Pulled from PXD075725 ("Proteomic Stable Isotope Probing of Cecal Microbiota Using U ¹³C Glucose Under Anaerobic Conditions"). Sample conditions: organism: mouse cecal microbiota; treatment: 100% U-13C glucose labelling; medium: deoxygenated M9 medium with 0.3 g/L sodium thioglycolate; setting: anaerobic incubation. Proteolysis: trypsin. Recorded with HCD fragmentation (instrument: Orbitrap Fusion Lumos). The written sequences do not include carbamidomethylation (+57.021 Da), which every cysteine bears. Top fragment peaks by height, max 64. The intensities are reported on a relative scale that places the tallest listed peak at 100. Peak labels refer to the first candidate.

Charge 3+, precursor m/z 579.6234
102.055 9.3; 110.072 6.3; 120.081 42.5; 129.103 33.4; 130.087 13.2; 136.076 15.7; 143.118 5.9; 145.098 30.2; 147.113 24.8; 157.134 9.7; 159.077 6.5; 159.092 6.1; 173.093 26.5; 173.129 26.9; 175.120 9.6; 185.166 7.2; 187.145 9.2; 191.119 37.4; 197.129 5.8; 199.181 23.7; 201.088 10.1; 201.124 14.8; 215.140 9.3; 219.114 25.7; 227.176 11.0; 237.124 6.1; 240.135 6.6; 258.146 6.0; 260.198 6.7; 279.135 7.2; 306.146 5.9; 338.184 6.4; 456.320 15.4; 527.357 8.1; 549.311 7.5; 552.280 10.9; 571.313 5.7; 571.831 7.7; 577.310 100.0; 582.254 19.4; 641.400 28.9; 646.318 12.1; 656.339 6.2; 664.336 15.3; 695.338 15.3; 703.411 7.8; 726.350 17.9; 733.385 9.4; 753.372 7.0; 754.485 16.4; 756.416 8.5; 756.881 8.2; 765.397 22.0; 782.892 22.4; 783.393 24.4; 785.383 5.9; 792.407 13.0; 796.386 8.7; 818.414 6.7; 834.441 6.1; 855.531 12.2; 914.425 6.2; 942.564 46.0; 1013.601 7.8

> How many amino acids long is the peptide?
Length: 16 residues.

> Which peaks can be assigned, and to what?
{"imm(E)": 102.06, "y1-H2O": 129.10, "y1-NH3": 130.09, "a2": 145.10, "y1": 147.11, "b2": 173.09, "y4-NH3++": 201.12, "y2": 260.20, "y5": 549.31, "y6": 664.34, "y13++": 726.35, "y14++": 782.89, "y14++ iso1": 783.39, "y15++": 818.41, "y8": 834.44}

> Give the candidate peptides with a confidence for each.
TALCEKAEAVDMASLK (confidence 99%)

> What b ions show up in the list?
b2.

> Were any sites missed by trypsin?
The peptide has 1, after K6.